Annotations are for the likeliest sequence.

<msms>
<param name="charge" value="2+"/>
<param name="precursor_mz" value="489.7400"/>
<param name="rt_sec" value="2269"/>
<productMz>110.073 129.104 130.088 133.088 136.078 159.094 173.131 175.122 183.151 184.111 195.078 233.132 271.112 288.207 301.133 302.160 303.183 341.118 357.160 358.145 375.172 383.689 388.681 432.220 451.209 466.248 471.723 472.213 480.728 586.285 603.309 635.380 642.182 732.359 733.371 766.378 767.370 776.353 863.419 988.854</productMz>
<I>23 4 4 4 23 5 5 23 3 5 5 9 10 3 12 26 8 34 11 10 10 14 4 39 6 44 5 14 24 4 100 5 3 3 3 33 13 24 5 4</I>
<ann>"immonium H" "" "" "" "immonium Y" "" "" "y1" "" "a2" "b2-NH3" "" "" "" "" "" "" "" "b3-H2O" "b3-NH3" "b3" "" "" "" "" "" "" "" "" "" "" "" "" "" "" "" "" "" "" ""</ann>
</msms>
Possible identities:
#1 NPYHYKR isolated at M+1	less likely, 25%
#2 N(+0.98)PYHYKR	less likely, 15%
The 1 Da shift has two readings: isotope or deamidation.
Measured neutral mass: 977.465 Da (M+1 peak)

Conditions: Sample organism: Homo sapiens. Fragmentation by HCD.